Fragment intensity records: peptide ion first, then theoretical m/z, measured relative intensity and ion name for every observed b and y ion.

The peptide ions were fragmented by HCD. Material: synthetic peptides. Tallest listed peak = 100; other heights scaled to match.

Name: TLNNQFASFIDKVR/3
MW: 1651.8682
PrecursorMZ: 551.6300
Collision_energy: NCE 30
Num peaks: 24
175.119 12 y1
215.139 40 b2
274.187 7 y2
315.700 4 y5(2+)
329.182 3 b3
389.235 5 y6(2+)
402.282 19 y3
432.751 10 y7(2+)
443.225 2 b4
468.269 16 y8(2+)
517.309 25 y4
541.803 26 y9(2+)
571.283 5 b5
605.833 14 y10(2+)
630.393 20 y5
662.854 27 y11(2+)
718.352 2 b6
719.875 100 y12(2+)
776.418 4 y13(2+)
777.462 18 y6
864.494 38 y7
935.531 41 y8
1082.599 28 y9
1210.658 5 y10

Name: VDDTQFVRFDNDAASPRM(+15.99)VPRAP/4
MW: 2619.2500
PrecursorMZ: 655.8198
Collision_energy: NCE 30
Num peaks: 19
116.071 3 y1
187.108 20 y2
215.103 25 b2
330.130 8 b3
431.177 5 b4
549.298 3 y10(2+)
584.816 18 y11(2+)
605.969 11 y16(3+)
638.992 13 y17(3+)
642.330 3 y12(2+)
688.014 29 y18(3+)
699.351 8 y13(2+)
730.701 24 y19(3+)
756.865 3 y14(2+)
764.383 30 y20(3+)
802.725 83 y21(3+)
830.399 5 y15(2+)
835.736 17 b22(3+)
841.068 100 y22(3+)

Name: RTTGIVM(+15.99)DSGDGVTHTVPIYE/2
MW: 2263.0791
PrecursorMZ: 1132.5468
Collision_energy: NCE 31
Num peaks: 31
148.060 2 y1
258.156 2 b2
311.124 56 y2
359.204 2 b3
424.208 4 y3
521.261 100 y4
529.309 6 b5
603.775 2 b12(2+)
620.329 15 y5
628.378 7 b6
703.833 3 b14(2+)
772.362 28 b15(2+)
775.413 3 b7
822.886 72 b16(2+)
858.436 20 y7
872.420 43 b17(2+)
890.440 22 b8
920.947 9 b18(2+)
959.483 5 y8
977.472 14 b9
1059.020 3 b20(2+)
1115.573 8 y10
1149.521 22 b11
1206.542 3 b12
1287.622 2 y12
1305.610 11 b13
1374.654 3 y13
1406.658 12 b14
1543.717 3 b15
1644.765 3 b16
1743.833 8 b17

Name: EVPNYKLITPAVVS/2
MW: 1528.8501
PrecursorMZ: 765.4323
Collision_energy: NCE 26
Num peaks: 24
106.050 2 y1
205.118 100 y2
229.118 45 b2
304.187 9 y3
440.214 1 b4
472.277 62 y5
529.798 2 b9(2+)
573.324 35 y6
578.324 7 b10(2+)
603.277 7 b5
613.843 71 b11(2+)
651.377 52 y12(2+)
663.377 52 b12(2+)
712.911 7 b13(2+)
731.372 2 b6
844.456 8 b7
927.587 7 y9
957.540 31 b8
1058.588 42 b9
1090.651 3 y10
1204.694 4 y11
1226.678 33 b11
1301.746 24 y12
1325.746 38 b12

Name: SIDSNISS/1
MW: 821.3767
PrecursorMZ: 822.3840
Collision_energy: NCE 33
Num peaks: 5
201.123 94 b2
316.150 100 b3
403.182 31 b4
517.225 50 b5
630.309 66 b6

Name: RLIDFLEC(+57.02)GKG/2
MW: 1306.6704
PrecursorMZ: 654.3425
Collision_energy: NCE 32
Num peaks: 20
204.134 27 y2
261.156 29 y3
270.192 3 b2
323.190 1 b5(2+)
379.732 3 b6(2+)
383.277 10 b3
421.186 37 y4
444.253 3 b7(2+)
498.303 68 b4
550.229 12 y5
616.826 2 b10(2+)
645.372 52 b5
663.313 4 y6
758.456 55 b6
810.381 15 y7
887.499 100 b7
925.408 5 y8
1047.529 37 b8
1104.551 53 b9
1151.577 3 y10

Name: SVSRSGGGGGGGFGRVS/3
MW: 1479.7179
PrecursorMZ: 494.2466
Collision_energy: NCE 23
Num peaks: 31
106.050 2 y1
187.108 17 b2
283.158 12 y5(2+)
311.669 9 y6(2+)
340.180 8 y7(2+)
344.672 1 b8(2+)
361.219 1 y3
368.690 5 y8(2+)
373.183 3 b9(2+)
397.201 3 y9(2+)
401.694 8 b10(2+)
418.241 36 y4
425.712 1 y10(2+)
430.204 9 b11(2+)
458.715 8 b12(2+)
532.249 3 b13(2+)
565.309 14 y5
574.294 2 b6
604.300 2 y14(2+)
622.331 13 y6
631.316 3 b7
638.811 4 b15(2+)
647.816 100 y15(2+)
679.352 8 y7
688.337 8 b8
697.350 2 y16(2+)
736.374 3 y8
745.359 7 b9
802.380 7 b10
859.402 4 b11
916.423 6 b12

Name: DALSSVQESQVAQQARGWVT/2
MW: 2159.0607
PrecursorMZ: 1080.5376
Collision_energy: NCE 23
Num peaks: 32
219.134 7 y2
300.155 14 b3
387.187 10 b4
462.235 3 y4
474.219 7 b5
573.288 14 b6
618.336 31 y5
689.373 28 y6
701.346 14 b7
794.397 7 y14(2+)
817.432 34 y7
830.389 24 b8
849.924 17 b16(2+)
878.435 24 b17(2+)
887.448 7 y16(2+)
917.421 7 b9
930.964 17 y17(2+)
945.490 38 y8
971.474 86 b18(2+)
987.506 7 y18(2+)
1016.527 69 y9
1021.008 100 b19(2+)
1045.480 14 b10
1115.596 24 y10
1144.548 41 b11
1215.585 14 b12
1243.654 10 y11
1330.686 21 y12
1343.644 7 b13
1459.729 10 y13
1471.702 7 b14
1587.787 3 y14

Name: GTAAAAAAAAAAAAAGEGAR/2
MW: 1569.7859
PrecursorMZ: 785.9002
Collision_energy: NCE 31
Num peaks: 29
159.076 2 b2
175.119 9 y1
230.114 12 b3
246.156 2 y2
301.151 15 b4
303.178 18 y3
372.188 20 b5
432.220 6 y4
443.225 25 b6
489.242 21 y5
514.262 29 b7
560.279 23 y6
585.299 27 b8
631.316 33 y7
656.336 23 b9
702.353 43 y8
727.373 18 b10
773.390 65 y9
798.410 10 b11
844.427 83 y10
869.448 5 b12
915.464 90 y11
940.485 4 b13
986.501 100 y12
1057.538 88 y13
1128.576 69 y14
1199.613 46 y15
1270.650 18 y16
1341.687 2 y17

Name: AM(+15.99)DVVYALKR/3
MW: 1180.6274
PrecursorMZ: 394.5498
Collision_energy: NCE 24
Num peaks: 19
175.119 5 y1
208.653 3 y3(2+)
219.080 12 b2
244.171 4 y4(2+)
303.214 8 y2
325.703 16 y5(2+)
334.107 5 b3
375.237 35 y6(2+)
416.298 16 y3
424.771 15 y7(2+)
433.175 7 b4
482.285 100 y8(2+)
487.335 27 y4
532.244 7 b5
555.802 36 y9(2+)
650.398 40 y5
695.307 1 b6
749.467 24 y6
848.535 1 y7

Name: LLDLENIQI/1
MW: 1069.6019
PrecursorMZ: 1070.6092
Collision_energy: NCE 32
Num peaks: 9
227.175 15 b2
260.160 20 y2
342.202 100 b3
373.245 4 y3
455.286 18 b4
584.329 35 b5
698.372 61 b6
811.456 45 b7
939.515 5 b8

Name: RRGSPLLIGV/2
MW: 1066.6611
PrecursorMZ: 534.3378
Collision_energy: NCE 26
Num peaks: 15
118.086 3 y1
175.108 9 y2
288.192 10 y3
313.210 5 b2
334.204 7 b6(2+)
370.231 2 b3
390.746 39 b7(2+)
401.276 2 y4
447.288 100 b8(2+)
457.263 2 b4
475.798 31 b9(2+)
611.413 5 y6
667.400 4 b6
780.484 17 b7
893.568 5 b8